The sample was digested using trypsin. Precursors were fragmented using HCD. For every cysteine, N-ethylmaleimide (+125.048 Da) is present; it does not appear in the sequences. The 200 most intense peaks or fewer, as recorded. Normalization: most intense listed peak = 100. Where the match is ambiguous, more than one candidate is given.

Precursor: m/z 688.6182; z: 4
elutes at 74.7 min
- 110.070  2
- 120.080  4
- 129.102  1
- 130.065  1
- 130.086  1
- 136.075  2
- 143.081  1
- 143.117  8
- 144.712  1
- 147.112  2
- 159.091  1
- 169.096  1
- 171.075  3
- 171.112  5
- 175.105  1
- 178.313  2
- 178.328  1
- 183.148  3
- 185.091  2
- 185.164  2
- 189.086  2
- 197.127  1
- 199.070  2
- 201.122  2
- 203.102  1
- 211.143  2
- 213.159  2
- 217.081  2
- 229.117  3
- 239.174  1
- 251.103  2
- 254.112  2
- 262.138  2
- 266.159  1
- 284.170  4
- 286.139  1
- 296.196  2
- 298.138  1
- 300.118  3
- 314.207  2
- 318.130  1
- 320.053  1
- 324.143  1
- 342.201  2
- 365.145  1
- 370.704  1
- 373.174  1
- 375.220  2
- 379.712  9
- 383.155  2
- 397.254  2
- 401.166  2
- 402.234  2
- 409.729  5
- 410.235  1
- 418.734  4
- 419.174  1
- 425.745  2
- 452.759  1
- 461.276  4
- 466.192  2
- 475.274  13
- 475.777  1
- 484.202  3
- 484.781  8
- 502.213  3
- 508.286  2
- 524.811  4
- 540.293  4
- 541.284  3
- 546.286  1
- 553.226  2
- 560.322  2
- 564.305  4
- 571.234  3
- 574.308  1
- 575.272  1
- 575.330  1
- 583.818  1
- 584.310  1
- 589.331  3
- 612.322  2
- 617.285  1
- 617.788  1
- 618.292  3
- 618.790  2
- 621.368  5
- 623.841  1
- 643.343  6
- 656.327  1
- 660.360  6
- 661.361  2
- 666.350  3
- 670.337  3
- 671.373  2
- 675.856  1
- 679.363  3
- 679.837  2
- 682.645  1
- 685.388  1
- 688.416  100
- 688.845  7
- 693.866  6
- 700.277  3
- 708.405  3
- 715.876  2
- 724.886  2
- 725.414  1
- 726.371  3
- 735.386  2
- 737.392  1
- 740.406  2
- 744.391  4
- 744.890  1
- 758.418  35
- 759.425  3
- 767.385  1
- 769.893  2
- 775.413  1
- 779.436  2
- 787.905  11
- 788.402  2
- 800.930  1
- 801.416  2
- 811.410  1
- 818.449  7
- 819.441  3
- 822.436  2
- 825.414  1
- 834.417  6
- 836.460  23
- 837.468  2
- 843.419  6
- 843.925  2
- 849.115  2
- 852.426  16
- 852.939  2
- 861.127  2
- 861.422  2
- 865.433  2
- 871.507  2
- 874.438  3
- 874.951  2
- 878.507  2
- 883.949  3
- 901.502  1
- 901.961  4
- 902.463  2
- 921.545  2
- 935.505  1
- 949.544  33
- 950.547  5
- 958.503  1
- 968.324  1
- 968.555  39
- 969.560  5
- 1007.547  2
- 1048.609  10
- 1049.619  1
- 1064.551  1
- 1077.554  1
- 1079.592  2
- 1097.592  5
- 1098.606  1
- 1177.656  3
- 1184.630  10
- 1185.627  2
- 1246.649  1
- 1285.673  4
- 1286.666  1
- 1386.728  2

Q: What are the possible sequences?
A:
1. AVISHLSQLVESTTTSEPLPTYLHK (almost certain)

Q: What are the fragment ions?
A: 110.070 imm H, 129.102 y(1)-H2O, 130.086 y(1)-NH3, 136.075 imm Y, 143.117 a(2), 147.112 y(1), 171.075 internal ST-H2O, 171.112 b(2), 183.148 internal PL-CO, 185.091 internal TT-H2O, 185.164 internal VI-CO, 189.086 internal ST, 199.070 internal ES-H2O, 201.122 internal IS, 203.102 internal TT, 211.143 internal PL, 213.159 internal VI, 217.081 internal ES, 229.117 internal VE, 266.159 y(2)-H2O, 284.170 y(2), 300.118 internal EST-H2O, 318.130 internal EST, 342.201 internal LVE, 370.704 y(6)-H2O 2+, 379.712 y(6) 2+, 397.254 y(3), 409.729 b(8)-H2O 2+, 418.734 b(8) 2+, 419.174 internal ESTT, 475.274 b(9) 2+, 475.777 b(9) 2+ M+1, 484.781 y(8) 2+, 508.286 b(5), 524.811 b(10) 2+, 540.293 y(9)-H2O 2+, 560.322 y(4), 583.818 y(10)-H2O 2+, 584.310 y(10)-NH3 2+, 589.331 b(11) 2+, 621.368 b(6), 623.841 b(12)-H2O 2+, 643.343 y(11) 2+, 685.388 internal PLPTYL, 693.866 y(12) 2+, 708.405 b(7), 724.886 b(14)-H2O 2+, 735.386 y(13)-H2O 2+, 740.406 y(6)-H2O, 744.391 y(13) 2+, 744.890 y(13) 2+ M+1, 758.418 y(6), 759.425 y(6) M+1, 775.413 b(15)-H2O 2+, 787.905 y(14) 2+, 788.402 y(14) 2+ M+1, 818.449 b(8)-H2O, 819.441 b(8)-NH3, 836.460 b(8), 837.468 b(8) M+1, 843.419 y(15)-H2O 2+, 843.925 y(15)-H2O 2+ M+1, 852.426 y(15) 2+, 861.127 y(23) 3+, 871.507 y(7), 883.949 b(17)-NH3 2+, 901.961 y(16) 2+, 902.463 y(16) 2+ M+1, 921.545 a(9), 949.544 b(9), 950.547 b(9) M+1, 958.503 y(17) 2+, 968.555 y(8), 969.560 y(8) M+1, 1048.609 b(10), 1049.619 b(10) M+1, 1079.592 y(9)-H2O, 1097.592 y(9), 1177.656 b(11), 1184.630 y(10), 1185.627 y(10) M+1, 1285.673 y(11), 1286.666 y(11) M+1, 1386.728 y(12)